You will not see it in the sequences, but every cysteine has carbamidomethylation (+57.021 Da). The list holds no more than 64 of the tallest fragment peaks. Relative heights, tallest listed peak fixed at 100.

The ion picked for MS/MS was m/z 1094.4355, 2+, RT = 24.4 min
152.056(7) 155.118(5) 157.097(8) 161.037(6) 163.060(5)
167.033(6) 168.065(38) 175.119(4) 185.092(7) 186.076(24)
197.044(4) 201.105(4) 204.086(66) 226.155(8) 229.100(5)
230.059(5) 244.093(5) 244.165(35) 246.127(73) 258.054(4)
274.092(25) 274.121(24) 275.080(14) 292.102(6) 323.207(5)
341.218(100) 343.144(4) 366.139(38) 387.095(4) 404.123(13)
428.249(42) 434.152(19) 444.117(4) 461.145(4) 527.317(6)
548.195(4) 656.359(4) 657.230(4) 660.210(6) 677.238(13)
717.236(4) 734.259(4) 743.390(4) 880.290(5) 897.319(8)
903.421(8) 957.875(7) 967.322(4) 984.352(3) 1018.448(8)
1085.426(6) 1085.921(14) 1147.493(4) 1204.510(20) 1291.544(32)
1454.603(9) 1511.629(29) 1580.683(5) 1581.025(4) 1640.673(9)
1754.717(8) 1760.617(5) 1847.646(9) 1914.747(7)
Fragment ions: y2 = 244.165 | y3 = 341.218 | y4 = 428.249 | y5 = 527.317 | y6 = 656.359 | y7 = 743.390 | y8 = 903.421 | y9 = 1018.448 | y10 = 1147.493 | y11 = 1204.510 | y12 = 1291.544 | y13 = 1454.603 | y14 = 1511.629 | y15 = 1640.673 | y16 = 1754.717 | y17 = 1914.747 | y17++ = 957.875 | b2 = 274.121 | b3 = 434.152 | b4 = 548.195 | b5 = 677.238 | b6 = 734.259 | b7 = 897.319 | b8 = 984.352 | b15 = 1760.617 | b16 = 1847.646 | y2-H2O = 226.155 | y3-H2O = 323.207 | b5-NH3 = 660.210 | b6-NH3 = 717.236 | b7-NH3 = 880.290 | b8-NH3 = 967.322 | a2 = 246.127 | precursor-H2O++ = 1085.426 | precursor-NH3++ = 1085.921 | int SP-CO = 157.097 | int SP = 185.092 | int NE = 244.093 | int CN = 275.080 | int CNE = 404.123 | int CNEG = 461.145
ID: CICNEGYSGEDCSEVSPPK - 99%
Modified residues: only the fixed ones | Formula: C87H134N24O36S3 | Precursor error: +0.4 ppm | Share of listed intensity explained: 69% | Bond coverage: 16 of 18

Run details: Proteins digested either in solution (ISD) or by protein aggregation capture (PAC); optional plasma pretreatments coded SMSC and RPR; LC-MS/MS proteomics. Peptides were generated by digestion with trypsin. Fragmentation | HCD.